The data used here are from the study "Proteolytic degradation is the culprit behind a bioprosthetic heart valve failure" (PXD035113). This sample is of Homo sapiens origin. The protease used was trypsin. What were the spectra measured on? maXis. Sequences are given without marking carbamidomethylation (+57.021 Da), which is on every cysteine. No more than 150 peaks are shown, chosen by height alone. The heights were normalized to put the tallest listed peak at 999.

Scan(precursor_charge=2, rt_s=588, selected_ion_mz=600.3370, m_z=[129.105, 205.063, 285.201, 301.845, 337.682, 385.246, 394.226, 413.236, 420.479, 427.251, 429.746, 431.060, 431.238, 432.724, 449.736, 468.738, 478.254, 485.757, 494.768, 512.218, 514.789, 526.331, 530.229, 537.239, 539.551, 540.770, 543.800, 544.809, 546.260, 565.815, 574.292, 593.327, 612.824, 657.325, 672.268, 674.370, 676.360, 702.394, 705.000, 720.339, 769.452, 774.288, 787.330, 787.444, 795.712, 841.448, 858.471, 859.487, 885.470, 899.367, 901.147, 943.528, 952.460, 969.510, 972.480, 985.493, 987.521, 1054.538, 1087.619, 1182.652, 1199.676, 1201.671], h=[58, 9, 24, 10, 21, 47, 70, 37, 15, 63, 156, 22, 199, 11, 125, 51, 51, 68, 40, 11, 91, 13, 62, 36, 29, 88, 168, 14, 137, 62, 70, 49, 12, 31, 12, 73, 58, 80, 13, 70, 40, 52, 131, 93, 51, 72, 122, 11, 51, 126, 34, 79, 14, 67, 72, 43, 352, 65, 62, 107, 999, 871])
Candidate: IVEALKDQQR
Estimated confidence: fairly confident, 90%
Other contenders: none found
Modifications: none
Chemical formula: C51H90N16O17
Calculated monoisotopic mass: 1198.6670 Da
Share of listed intensity explained: 48%
Bond coverage: 7 of 9
Order not shown by the fragments: Q8-R10
Explained peaks: 431.238 y3; 546.260 y4; 674.370 y5; 337.682 y5++; 787.444 y6; 394.226 y6++; 858.471 y7; 429.746 y7++; 987.521 y8; 543.800 y9++; 413.236 b4; 526.331 b5; 769.452 b7; 657.325 y5-NH3; 841.448 y7-NH3; 969.510 y8-H2O; 485.757 y8-NH3++; 385.246 a4; 1199.676 parent